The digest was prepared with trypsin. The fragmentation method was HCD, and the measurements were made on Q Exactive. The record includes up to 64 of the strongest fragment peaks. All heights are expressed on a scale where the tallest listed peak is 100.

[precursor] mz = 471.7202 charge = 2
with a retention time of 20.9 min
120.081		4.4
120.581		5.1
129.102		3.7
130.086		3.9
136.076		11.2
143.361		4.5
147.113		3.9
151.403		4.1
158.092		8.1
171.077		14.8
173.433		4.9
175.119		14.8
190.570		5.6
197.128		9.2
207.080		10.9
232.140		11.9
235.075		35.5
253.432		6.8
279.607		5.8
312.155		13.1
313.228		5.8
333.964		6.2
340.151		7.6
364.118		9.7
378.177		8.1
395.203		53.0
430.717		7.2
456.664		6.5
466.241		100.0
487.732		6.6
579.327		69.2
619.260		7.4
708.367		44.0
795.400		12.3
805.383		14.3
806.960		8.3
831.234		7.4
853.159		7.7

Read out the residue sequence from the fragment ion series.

The precursor's neutral mass is 941.426 Da, given m/z 471.7202 and charge 2+.

y series, read from the C-terminus, starting from water plus a proton (19.018):
y1 175.119: +156.101 = R
y2 232.140: +57.021 = G
y3 395.203: +163.063 = Y
y4 466.241: +71.038 = A
y5 579.327: +113.086 = L/I
y6 708.367: +129.040 = E
y7 795.400: +87.033 = S
Difference between MH+ and the last y ion: 147.03 = M(+15.99)

b series read N-terminus first; origin at a proton (1.007):
b2 235.075: +234.068 = a gap that fits C + M, or M(+15.99) + S (order open)
b3 364.118: +129.043 = E

M(ox)SELAYGR, calculated mass 941.428 Da, is the peptide that was matched. The ladders do not distinguish L from I.

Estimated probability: 99%
Assignments: 466.241 is y4, 579.327 is y5, 395.203 is y3, 708.367 is y6, 235.075 is b2, 175.119 is y1, 171.077 is b2-CH4SO, 795.400 is y7, 232.140 is y2, 136.076 is immonium Y, 207.080 is a2, 364.118 is b3, 378.177 is y3-NH3, 158.092 is y1-NH3